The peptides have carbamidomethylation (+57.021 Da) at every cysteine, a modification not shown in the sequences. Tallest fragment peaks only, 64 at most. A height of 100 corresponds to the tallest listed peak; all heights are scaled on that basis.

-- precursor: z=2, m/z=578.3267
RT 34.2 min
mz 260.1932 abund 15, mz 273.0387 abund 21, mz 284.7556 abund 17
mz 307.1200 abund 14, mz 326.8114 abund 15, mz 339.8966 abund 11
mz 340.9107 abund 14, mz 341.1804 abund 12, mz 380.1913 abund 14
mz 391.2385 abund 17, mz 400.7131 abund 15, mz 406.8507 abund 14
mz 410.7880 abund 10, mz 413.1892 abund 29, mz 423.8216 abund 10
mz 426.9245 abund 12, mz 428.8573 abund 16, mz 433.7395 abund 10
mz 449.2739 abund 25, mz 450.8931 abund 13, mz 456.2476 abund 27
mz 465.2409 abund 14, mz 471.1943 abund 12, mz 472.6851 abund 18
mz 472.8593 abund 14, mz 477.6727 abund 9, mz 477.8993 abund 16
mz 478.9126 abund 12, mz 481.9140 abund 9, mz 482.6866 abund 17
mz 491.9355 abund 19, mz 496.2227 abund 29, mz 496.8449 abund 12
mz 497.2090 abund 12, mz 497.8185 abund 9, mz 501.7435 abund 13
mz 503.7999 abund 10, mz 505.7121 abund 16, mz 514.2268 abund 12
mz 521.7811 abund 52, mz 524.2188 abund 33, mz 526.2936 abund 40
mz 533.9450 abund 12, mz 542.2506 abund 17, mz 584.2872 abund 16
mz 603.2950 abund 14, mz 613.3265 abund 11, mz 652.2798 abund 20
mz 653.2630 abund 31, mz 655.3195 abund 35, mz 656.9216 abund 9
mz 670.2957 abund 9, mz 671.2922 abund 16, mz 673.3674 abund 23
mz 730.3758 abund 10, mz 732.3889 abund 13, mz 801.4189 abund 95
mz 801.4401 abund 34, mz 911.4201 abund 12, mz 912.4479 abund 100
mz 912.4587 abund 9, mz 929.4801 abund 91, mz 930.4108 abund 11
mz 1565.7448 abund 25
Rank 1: LLQAGFHELK
How sure: almost certain, 99%
Could also be: none close
Mods: none | Calculated mass: 1154.6448 Da | Error: -5.1 ppm | Matched intensity: 33% | Backbone bonds with an ion: 7 of 9 | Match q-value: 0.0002 | From protein: Aspartyl aminopeptidase (DNPEP, Q2HJH1) | Protein positions: 38-47 | Observed mass: 1154.639 Da | Order not fixed by the main ion series: H7-E8, L9-K10
Marked peaks:
mz 260.1932 abund 15 <y2>, mz 273.0387 abund 21 <?>, mz 284.7556 abund 17 <?>
mz 307.1200 abund 14 <?>, mz 326.8114 abund 15 <?>, mz 339.8966 abund 11 <?>
mz 340.9107 abund 14 <?>, mz 341.1804 abund 12 <?>, mz 380.1913 abund 14 <internal HEL>
mz 391.2385 abund 17 <?>, mz 400.7131 abund 15 <?>, mz 406.8507 abund 14 <?>
mz 410.7880 abund 10 <?>, mz 413.1892 abund 29 <internal AGFH>, mz 423.8216 abund 10 <?>
mz 426.9245 abund 12 <?>, mz 428.8573 abund 16 <?>, mz 433.7395 abund 10 <?>
mz 449.2739 abund 25 <?>, mz 450.8931 abund 13 <?>, mz 456.2476 abund 27 <y8-H2O(2+)>
mz 465.2409 abund 14 <y8(2+)>, mz 471.1943 abund 12 <internal GFHE>, mz 472.6851 abund 18 <?>
mz 472.8593 abund 14 <?>, mz 477.6727 abund 9 <?>, mz 477.8993 abund 16 <?>
mz 478.9126 abund 12 <?>, mz 481.9140 abund 9 <?>, mz 482.6866 abund 17 <?>
mz 491.9355 abund 19 <?>, mz 496.2227 abund 29 <?>, mz 496.8449 abund 12 <?>
mz 497.2090 abund 12 <?>, mz 497.8185 abund 9 <?>, mz 501.7435 abund 13 <?>
mz 503.7999 abund 10 <?>, mz 505.7121 abund 16 <?>, mz 514.2268 abund 12 <?>
mz 521.7811 abund 52 <y9(2+)>, mz 524.2188 abund 33 <?>, mz 526.2936 abund 40 <y4>
mz 533.9450 abund 12 <?>, mz 542.2506 abund 17 <?>, mz 584.2872 abund 16 <?>
mz 603.2950 abund 14 <?>, mz 613.3265 abund 11 <b6-NH3>, mz 652.2798 abund 20 <?>
mz 653.2630 abund 31 <?>, mz 655.3195 abund 35 <?>, mz 656.9216 abund 9 <?>
mz 670.2957 abund 9 <?>, mz 671.2922 abund 16 <?>, mz 673.3674 abund 23 <y5>
mz 730.3758 abund 10 <y6>, mz 732.3889 abund 13 <?>, mz 801.4189 abund 95 <y7>
mz 801.4401 abund 34 <?>, mz 911.4201 abund 12 <?>, mz 912.4479 abund 100 <?>
mz 912.4587 abund 9 <y8-NH3>, mz 929.4801 abund 91 <y8>, mz 930.4108 abund 11 <?>
mz 1565.7448 abund 25 <?>

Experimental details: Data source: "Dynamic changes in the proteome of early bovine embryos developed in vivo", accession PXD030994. The sample material stems from Bos taurus. The study follows proteome changes across preimplantation development of bovine embryos produced in vivo in superovulated, inseminated donor cows. Pools of embryos at successive stages (8-12 cell, morula, compact morula, blastocyst in these runs) were compared by label-free spectral counting, with pairwise comparisons between consecutive stages. Digested with trypsin. The mass spectrometer used for acquisition was timsTOF Pro.